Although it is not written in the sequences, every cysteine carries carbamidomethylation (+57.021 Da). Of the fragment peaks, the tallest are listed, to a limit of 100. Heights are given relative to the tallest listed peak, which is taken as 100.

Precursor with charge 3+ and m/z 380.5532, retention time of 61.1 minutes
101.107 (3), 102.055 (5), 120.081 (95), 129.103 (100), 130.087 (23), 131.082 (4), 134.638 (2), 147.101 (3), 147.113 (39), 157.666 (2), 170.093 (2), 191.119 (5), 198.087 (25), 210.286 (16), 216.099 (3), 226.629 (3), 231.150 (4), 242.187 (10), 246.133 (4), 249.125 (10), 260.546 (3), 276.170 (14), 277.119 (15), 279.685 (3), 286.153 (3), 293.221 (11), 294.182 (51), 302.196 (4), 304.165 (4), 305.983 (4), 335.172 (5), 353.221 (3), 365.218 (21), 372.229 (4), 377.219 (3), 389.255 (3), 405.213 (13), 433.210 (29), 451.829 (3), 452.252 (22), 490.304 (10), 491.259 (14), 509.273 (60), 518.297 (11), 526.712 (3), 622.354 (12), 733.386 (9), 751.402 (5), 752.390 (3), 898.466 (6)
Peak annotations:
K immonium	101.107
E immonium	102.055
F immonium	120.081
y(1)-H2O	129.103
y(1)-NH3	130.087
y(1)	147.113
int GSA-H2O	198.087
int GSA	216.099
y(4)^2	226.629
b(2)	242.187
y(5)-H2O^2	246.133
int FE-CO	249.125
y(2)-H2O	276.170
int FE	277.119
y(2)	294.182
y(3)	365.218
b(3)-NH3	372.229
b(3)	389.255
int KFE	405.213
y(4)	452.252
a(4)	490.304
y(5)-H2O	491.259
y(5)	509.273
b(4)	518.297
y(6)	622.354
y(7)-H2O	733.386
y(7)	751.402
y(8)	898.466
Likeliest peptide: IKFEIGSAFK
Posterior probability: 0.99
Alternatives: none
Mods: none | Matched intensity: 83% | Bonds covered: 8 of 9 | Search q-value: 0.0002 | Source protein: Cell shape-determining protein MreB (mreB1, Q18CM0) | Protein positions: 209-218 | Taxon: Clostridioides difficile | Order not fixed by the main ion series: I1-K2

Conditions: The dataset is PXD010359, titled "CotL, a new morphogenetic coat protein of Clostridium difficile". Organism of origin: Clostridioides difficile 630. Sample conditions: strain: 630; material: spores; extract: total spore proteins, urea 8 M. Enzyme used for proteolysis: trypsin. Acquisition: HCD on Q Exactive HF.